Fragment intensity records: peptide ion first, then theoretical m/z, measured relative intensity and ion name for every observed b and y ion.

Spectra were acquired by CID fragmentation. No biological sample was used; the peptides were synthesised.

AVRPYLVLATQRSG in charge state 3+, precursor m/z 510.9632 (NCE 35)
```
1. 163.0713;2.0 y2
2. 274.6430;4.0 y5 2+
3. 310.1616;4.0 y6 2+
4. 319.1725;9.0 y3
5. 327.2139;2.0 b3
6. 350.7107;8.0 b6 2+
7. 366.7036;9.0 y7 2+
8. 400.2449;41.0 b7 2+
9. 416.2378;2.0 y8 2+
10. 424.2667;2.0 b4
11. 447.2310;24.0 y4
12. 456.7869;100.0 b8 2+
13. 472.7798;2.0 y9 2+
14. 492.3055;79.0 b9 2+
15. 542.8293;20.0 b10 2+
16. 548.2787;42.0 y5
17. 587.3300;2.0 b5
18. 602.8379;16.0 y11 2+
19. 606.8586;13.0 b11 2+
20. 619.3158;28.0 y6
21. 680.8884;2.0 y12 2+
22. 684.9092;33.0 b12 2+
23. 700.4141;28.0 b6
24. 728.4252;3.0 b13 2+
25. 732.3999;7.0 y7
26. 799.4825;51.0 b7
27. 912.5665;13.0 b8
28. 983.6036;2.0 b9
```

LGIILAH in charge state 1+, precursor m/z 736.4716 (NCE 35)
```
1. 227.1139;17.5 y2
2. 284.1969;20.6 b3
3. 340.1979;30.2 y3
4. 397.2809;36.5 b4
5. 453.2820;20.6 y4
6. 510.3650;27.0 b5
7. 566.3661;4.8 y5
8. 581.4021;100.0 b6
9. 623.3875;9.5 y6
```

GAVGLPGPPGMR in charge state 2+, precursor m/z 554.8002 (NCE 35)
```
1. 285.1557;3.0 b4
2. 356.1840;3.0 y7 2+
3. 398.2398;47.0 b5
4. 412.7260;1.0 y8 2+
5. 490.7709;4.0 y10 2+
6. 495.2926;2.0 b6
7. 614.3079;3.0 y6
8. 711.3607;100.0 y7
9. 881.4662;4.0 y9
```

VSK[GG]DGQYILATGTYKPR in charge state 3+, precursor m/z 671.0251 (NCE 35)
```
1. 200.6370;1.1 y3 2+
2. 272.1717;7.9 y2
3. 332.6925;3.4 y5 2+
4. 361.2032;9.0 y6 2+
5. 400.2667;7.9 y3
6. 411.7271;24.7 y7 2+
7. 429.2456;14.6 b3
8. 446.7116;3.4 b7 2+
9. 447.2456;5.6 y8 2+
10. 503.2536;6.7 b8 2+
11. 544.2725;11.2 b4
12. 559.7957;6.7 b9 2+
13. 563.3300;12.4 y4
14. 595.3142;24.7 b10 2+
15. 601.2940;7.9 b5
16. 641.8613;25.8 y11 2+
17. 645.8381;18.0 b11 2+
18. 664.3777;12.4 y5
19. 705.8906;7.9 y12 2+
20. 721.3992;20.2 y6
21. 724.8726;7.9 b13 2+
22. 729.3526;6.7 b6
23. 734.4014;51.7 y13 2+
24. 791.9149;100.0 y14 2+
25. 806.4043;5.6 b14 2+
26. 822.4468;20.2 y7
27. 870.4518;7.9 b15 2+
28. 892.4159;34.8 b7
29. 893.4839;21.3 y8
30. 912.9838;49.4 y15 2+
31. 918.9781;4.5 b16 2+
32. 956.4998;25.8 y16 2+
33. 1005.5000;5.6 b8
34. 1006.5680;12.4 y9
35. 1118.5841;2.2 b9
36. 1119.6521;1.1 y10
37. 1189.6212;1.1 b10
```

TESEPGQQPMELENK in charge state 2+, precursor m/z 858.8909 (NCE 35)
```
1. 261.1557;3.0 y2
2. 318.1296;1.0 b3
3. 390.1983;4.0 y3
4. 430.7128;2.0 y7 2+
5. 447.1722;10.0 b4
6. 503.2824;12.0 y4
7. 601.2464;1.0 b6
8. 632.3250;8.0 y5
9. 635.8085;100.0 y11 2+
10. 700.3297;8.0 y12 2+
11. 729.3050;9.0 b7
12. 743.8458;23.0 y13 2+
13. 763.3655;2.0 y6
14. 988.4768;18.0 y8
15. 1085.4568;4.0 b10
16. 1116.5354;2.0 y9
17. 1173.5569;4.0 y10
18. 1214.4994;9.0 b11
19. 1270.6096;89.0 y11
20. 1327.5835;6.0 b12
21. 1399.6522;2.0 y12
22. 1456.6261;6.0 b13
23. 1486.6842;3.0 y13
24. 1570.6689;2.0 b14
```

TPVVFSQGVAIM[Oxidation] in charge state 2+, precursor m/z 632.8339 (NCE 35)
```
1. 279.1373;17.0 y2
2. 298.1761;5.0 b3
3. 350.1744;43.0 y3
4. 397.2445;8.0 b4
5. 449.2428;3.0 y4
6. 506.2643;11.0 y5
7. 544.3130;27.0 b5
8. 721.3549;25.0 y7
9. 759.4036;10.0 b7
10. 816.4250;2.0 b8
11. 868.4233;11.0 y8
12. 915.4935;79.0 b9
13. 967.4918;7.0 y9
14. 986.5306;41.0 b10
15. 1099.6146;100.0 b11
```

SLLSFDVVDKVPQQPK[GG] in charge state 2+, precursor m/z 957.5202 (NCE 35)
```
1. 358.2085;58.0 y2
2. 486.2671;3.0 y3
3. 548.3079;1.0 b5
4. 614.3256;1.0 y4
5. 663.3348;2.0 b6
6. 711.3784;93.0 y5
7. 757.4041;1.0 y12 2+
8. 762.4033;4.0 b7
9. 778.9196;2.0 b14 2+
10. 800.9201;3.0 y13 2+
11. 810.4468;12.0 y6
12. 827.4460;2.0 b15 2+
13. 857.4622;3.0 y14 2+
14. 861.4716;5.0 b8
15. 914.0042;1.0 y15 2+
16. 938.5418;11.0 y7
17. 976.4986;5.0 b9
18. 1053.5687;15.0 y8
19. 1104.5935;10.0 b10
20. 1152.6372;12.0 y9
21. 1203.6620;100.0 b11
22. 1251.7056;4.0 y10
23. 1300.7147;2.0 b12
24. 1366.7325;4.0 y11
25. 1428.7733;10.0 b13
26. 1513.8009;1.0 y12
27. 1556.8319;43.0 b14
```

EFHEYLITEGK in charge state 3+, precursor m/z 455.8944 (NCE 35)
```
1. 204.1343;4.2 y2
2. 217.6159;7.4 y4 2+
3. 274.1579;24.2 y5 2+
4. 330.7000;8.4 y6 2+
5. 333.1768;7.4 y3
6. 353.6452;4.2 b5 2+
7. 410.1872;7.4 b6 2+
8. 434.2245;100.0 y4
9. 466.7292;4.2 b7 2+
10. 547.3086;66.3 y5
11. 581.7744;2.1 b9 2+
12. 660.3926;2.1 y6
13. 706.2831;1.1 b5
14. 819.3672;7.4 b6
```

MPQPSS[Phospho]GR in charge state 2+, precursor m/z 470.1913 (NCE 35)
```
1. 175.1190;28.0 y1
2. 229.1005;23.0 b2
3. 232.1404;26.0 y2
4. 292.1154;4.0 y5 2+
5. 356.1447;91.0 y6 2+
6. 357.1591;59.0 b3
7. 399.1388;45.0 y3
8. 404.6711;59.0 y7 2+
9. 454.2119;100.0 b4
10. 486.1708;40.0 y4
11. 541.2439;32.0 b5
12. 583.2236;94.0 y5
13. 708.2422;13.0 b6
14. 711.2822;19.0 y6
15. 765.2637;3.0 b7
16. 808.3349;25.0 y7
```